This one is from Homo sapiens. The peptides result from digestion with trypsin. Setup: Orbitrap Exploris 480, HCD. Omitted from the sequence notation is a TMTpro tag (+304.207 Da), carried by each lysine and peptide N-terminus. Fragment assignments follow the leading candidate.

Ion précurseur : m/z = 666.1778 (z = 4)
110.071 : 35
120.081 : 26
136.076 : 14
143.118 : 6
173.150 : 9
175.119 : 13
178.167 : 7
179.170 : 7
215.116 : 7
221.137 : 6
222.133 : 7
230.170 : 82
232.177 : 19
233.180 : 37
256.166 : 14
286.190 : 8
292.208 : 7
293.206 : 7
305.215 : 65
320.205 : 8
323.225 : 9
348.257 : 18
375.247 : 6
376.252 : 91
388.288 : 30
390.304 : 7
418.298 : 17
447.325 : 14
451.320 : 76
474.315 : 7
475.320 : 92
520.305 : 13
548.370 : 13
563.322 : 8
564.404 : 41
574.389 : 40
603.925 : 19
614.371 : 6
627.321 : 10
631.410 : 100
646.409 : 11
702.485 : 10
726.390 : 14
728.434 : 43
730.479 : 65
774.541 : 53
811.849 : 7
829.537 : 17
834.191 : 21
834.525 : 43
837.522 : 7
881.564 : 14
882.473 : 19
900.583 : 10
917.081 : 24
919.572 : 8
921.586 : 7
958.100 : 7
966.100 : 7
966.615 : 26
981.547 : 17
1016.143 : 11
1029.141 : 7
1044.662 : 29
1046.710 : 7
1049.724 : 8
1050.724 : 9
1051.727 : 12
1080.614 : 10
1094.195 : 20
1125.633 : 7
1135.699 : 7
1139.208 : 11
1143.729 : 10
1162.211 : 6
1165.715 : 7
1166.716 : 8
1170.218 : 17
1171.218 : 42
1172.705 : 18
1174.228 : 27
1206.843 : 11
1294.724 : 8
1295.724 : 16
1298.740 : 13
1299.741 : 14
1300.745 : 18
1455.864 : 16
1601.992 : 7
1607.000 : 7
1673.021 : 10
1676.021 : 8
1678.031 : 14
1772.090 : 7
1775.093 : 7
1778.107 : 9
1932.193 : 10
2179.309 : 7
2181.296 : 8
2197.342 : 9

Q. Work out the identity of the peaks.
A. internal VVG (256.166); whole tag (305.215); a1+ (348.257); b1+ (376.252); a2+ (447.325); y1+ (451.320); b2+ (475.320); y2+ (564.404); b3+ (574.389); y5++ (603.925); b4+ (631.410); a5+ (702.485); b13++ (728.434); b5+ (730.479); y4+ (774.541); y11++ (881.564); b7+ (900.583); y12++ (917.081); y13-NH3++ (958.100); y13++ (966.615); y14++ (1016.143); y15++ (1044.662); y16++ (1094.195); y17++ (1143.729); y5+ (1206.843); b13+ (1455.864)

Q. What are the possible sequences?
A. AVVGVVAGGGRIDKPILK (confident, 99%)